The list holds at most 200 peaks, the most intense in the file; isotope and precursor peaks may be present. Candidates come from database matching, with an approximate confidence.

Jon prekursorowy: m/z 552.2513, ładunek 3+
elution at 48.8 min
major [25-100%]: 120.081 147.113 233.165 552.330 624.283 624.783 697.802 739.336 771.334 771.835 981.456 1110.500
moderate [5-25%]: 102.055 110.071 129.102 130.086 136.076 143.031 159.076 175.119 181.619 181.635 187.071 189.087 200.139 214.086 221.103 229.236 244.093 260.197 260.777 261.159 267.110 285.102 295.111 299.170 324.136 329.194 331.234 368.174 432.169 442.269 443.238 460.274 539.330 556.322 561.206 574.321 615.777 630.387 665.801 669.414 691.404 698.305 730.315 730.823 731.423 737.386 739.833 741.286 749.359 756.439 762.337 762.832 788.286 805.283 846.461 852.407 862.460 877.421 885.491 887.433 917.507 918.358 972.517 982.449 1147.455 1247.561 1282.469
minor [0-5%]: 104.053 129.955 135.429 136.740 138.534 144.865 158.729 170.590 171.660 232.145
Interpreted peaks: 147.113 (y1), 260.197 (y2), 331.234 (y3), 460.274 (y4), 574.321 (y5), 737.386 (y6), 852.407 (y7), 981.456 (y8), 1110.500 (y9), 1247.561 (y10), 624.283 (y10 2+), 697.802 (y11 2+), 771.334 (y12 2+), 261.159 (b2), 918.358 (b7), 129.102 (y1-H2O), 130.086 (y1-NH3), 442.269 (y4-H2O), 615.777 (y10-NH3 2+), 665.801 (y11-CH4SO 2+), 739.336 (y12-CH4SO 2+), 762.337 (y12-H2O 2+), 233.165 (a2), 244.093 (int NE), 267.110 (int HE), 285.102 (int M[Oxidation]H), 295.111 (int FM[Oxidation]), 432.169 (int FM[Oxidation]H), 102.055 (imm(E)), 104.053 (imm(M)), 110.071 (imm(H)), 120.081 (imm(F)), 136.076 (imm(Y)), 624.783 (y10 2+ iso1), 698.305 (y11 2+ iso1), 739.833 (y12-CH4SO 2+ iso1), 762.832 (y12-H2O 2+ iso1), 771.835 (y12 2+ iso1)
Top candidate: IFM[Oxidation]HEEDYNEALK
Confidence: 0.99
Mods: oxidation on M3 | Formula: C73H107N17O25S | Theoretical neutral mass: 1653.7345 Da | Precursor error: -1.5 ppm | Share of listed intensity explained: 59% | Bonds covered: 12 of 12 | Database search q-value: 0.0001 | From protein: Coatomer subunit epsilon-1 (At1g30630, Q9SA78) | Order not shown by the fragments: none

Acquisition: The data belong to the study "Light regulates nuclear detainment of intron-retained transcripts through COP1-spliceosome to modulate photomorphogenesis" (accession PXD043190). Source species: Arabidopsis thaliana. The sample: genotype: DCS1 overexpression (YFP tag); treatment: immunoprecipitation bait DCS1 (YFP tag). The proteins had been digested by trypsin. The spectra come from Orbitrap Fusion, and fragmentation was by HCD.